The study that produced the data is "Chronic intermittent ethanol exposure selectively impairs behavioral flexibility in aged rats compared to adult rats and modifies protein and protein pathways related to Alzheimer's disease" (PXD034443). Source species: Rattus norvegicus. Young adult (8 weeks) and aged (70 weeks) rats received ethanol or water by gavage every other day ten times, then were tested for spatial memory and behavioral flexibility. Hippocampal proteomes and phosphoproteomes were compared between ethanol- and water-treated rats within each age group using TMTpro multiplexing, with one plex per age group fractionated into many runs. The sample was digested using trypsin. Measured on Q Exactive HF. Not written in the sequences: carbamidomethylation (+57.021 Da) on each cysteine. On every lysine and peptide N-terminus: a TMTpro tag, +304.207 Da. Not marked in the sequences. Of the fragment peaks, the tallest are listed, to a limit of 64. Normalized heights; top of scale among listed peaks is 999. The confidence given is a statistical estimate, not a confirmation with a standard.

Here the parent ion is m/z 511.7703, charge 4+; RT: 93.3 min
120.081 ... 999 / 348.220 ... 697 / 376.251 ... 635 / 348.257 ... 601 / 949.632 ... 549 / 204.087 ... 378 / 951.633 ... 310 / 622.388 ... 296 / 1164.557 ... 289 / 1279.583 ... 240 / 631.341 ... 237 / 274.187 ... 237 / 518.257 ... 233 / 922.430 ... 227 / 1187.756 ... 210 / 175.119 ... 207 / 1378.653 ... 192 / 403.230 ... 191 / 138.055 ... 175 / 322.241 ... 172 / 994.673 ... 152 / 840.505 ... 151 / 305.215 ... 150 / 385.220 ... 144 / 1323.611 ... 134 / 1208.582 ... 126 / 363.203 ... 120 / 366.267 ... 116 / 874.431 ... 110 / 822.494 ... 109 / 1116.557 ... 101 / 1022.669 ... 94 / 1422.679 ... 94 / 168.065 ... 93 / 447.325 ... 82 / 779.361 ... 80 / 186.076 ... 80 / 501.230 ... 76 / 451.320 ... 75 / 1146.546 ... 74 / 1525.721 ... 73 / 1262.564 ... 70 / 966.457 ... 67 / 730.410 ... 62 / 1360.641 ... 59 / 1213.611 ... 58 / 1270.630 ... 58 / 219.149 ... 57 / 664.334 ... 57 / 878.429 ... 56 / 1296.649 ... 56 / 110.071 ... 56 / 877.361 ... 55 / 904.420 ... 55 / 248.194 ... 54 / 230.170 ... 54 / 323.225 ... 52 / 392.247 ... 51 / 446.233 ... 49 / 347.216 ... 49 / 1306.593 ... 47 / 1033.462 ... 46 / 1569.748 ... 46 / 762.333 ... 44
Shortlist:
1. AVFVDLEPTVIDEVR with a calcium ion in place of two protons (+37.947 Da) (unlocalised), probability 0.90
Precursor neutral mass: 2043.052 Da
Fragment matches: 120.081 immonium F | 175.119 y1 | 274.187 y2 | 305.215 whole tag | 348.257 a1 | 376.251 b1 | 385.220 y3-18 | 403.230 y3 | 447.325 a2 | 501.230 y4-17 | 518.257 y4 | 622.388 b3 | 631.341 y5 | 730.410 y6 | 874.431 b5 | 1116.557 b7 | 1213.611 b8 | 1296.649 b9-18 | 1306.593 y11-17 | 1323.611 y11 | 1422.679 y12 | 1569.748 y13